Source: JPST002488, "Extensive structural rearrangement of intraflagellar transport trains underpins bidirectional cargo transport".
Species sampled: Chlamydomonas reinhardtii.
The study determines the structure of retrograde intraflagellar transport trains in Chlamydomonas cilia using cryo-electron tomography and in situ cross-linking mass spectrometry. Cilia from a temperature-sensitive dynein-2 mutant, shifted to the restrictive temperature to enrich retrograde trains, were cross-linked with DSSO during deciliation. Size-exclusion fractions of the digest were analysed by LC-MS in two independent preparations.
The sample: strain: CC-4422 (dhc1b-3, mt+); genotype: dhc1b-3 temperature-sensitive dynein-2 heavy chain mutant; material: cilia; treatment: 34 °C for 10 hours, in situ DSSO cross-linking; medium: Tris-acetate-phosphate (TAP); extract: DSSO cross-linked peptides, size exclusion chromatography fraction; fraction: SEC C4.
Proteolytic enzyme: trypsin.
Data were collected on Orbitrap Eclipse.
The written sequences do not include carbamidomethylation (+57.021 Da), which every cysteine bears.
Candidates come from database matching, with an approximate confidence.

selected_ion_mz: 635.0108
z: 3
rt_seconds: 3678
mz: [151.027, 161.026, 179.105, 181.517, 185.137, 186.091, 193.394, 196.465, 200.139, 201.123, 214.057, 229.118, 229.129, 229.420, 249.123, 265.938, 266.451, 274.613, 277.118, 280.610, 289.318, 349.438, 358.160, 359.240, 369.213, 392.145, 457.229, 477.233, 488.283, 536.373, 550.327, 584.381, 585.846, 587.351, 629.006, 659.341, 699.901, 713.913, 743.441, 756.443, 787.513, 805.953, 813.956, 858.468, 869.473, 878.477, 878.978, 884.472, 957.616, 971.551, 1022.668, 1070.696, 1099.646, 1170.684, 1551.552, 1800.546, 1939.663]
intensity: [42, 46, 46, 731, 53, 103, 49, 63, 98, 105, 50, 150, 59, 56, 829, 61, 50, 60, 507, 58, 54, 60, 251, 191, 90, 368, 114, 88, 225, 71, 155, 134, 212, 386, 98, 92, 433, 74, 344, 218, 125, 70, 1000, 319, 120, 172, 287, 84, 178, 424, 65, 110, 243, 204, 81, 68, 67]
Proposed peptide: FEDLEVAKLDGVVEIAR
Certainty: 99%
Lower-ranked matches: nothing close
Elemental formula: C85H139N21O28
Matched intensity: 72%
Bonds covered: 12 of 16
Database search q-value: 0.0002
Fragment assignments: y3 = 359.24 | y4 = 488.28 | y5 = 587.35 | y7 = 743.44 | y8 = 858.47 | y9 = 971.55 | y10 = 1099.65 | y10 2+ = 550.33 | y11 = 1170.68 | y11 2+ = 585.85 | y13 2+ = 699.90 | y14 2+ = 756.44 | y15 2+ = 813.96 | y16 2+ = 878.48 | b2 = 277.12 | b3 = 392.15 | y2-NH3 = 229.13 | y16-H2O 2+ = 869.47 | a2 = 249.12 | parent-H2O 3+ = 629.01 | internal AK = 200.14 | internal DL-CO = 201.12 | internal DL = 229.12 | internal EDL = 358.16 | internal DLEV = 457.23 | y16 2+ isotope = 878.98